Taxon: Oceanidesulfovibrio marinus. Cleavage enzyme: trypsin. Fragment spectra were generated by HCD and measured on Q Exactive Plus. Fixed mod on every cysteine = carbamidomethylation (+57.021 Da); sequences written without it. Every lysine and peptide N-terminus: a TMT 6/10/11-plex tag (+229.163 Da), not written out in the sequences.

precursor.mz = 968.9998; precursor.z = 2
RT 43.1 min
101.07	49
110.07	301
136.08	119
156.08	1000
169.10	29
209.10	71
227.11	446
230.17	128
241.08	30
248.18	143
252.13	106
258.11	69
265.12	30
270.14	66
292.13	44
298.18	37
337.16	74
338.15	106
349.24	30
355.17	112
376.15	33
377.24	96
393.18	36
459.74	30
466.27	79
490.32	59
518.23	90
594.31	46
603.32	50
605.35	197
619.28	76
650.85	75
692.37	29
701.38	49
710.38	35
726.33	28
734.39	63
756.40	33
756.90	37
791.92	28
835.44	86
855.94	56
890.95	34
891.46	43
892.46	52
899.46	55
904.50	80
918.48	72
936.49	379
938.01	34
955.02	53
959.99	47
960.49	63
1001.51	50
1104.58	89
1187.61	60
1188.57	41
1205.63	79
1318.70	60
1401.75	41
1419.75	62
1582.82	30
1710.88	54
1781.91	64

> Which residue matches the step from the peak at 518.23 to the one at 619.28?
Delta = 101.05; match: threonine (T) (residue mass 101.05).

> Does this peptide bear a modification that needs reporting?
No.

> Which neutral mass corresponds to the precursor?
Neutral mass: 1935.985 Da; formula: (m/z − 1.00728) × 2.

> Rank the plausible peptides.
FLDETTPATLTYQAH, 99%

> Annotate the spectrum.
156.08 y1+ | 227.11 y2+ | 355.17 y3+ | 518.23 y4+ | 619.28 y5+ | 1001.51 y9+ | 377.24 b1+ | 490.32 b2+ | 605.35 b3+ | 734.39 b4+ | 835.44 b5+ | 936.49 b6+ | 1104.58 b8+ | 1205.63 b9+ | 1318.70 b10+ | 1419.75 b11+ | 1582.82 b12+ | 1710.88 b13+ | 1781.91 b14+ | 209.10 y2-H2O+ | 337.16 y3-H2O+ | 338.15 y3-NH3+ | 918.48 b6-H2O+ | 1187.61 b9-H2O+ | 1401.75 b11-H2O+ | 349.24 a1+ | 959.99 precursor-H2O++ | 169.10 internal-PA | 252.13 internal-TPA-H2O | 265.12 internal-TY | 270.14 internal-TPA | 292.13 internal-YQ | 393.18 internal-TYQ | 101.07 imm Q | 110.07 imm H | 136.08 imm Y | 230.17 cleaved tag | 960.49 precursor-H2O++ isotope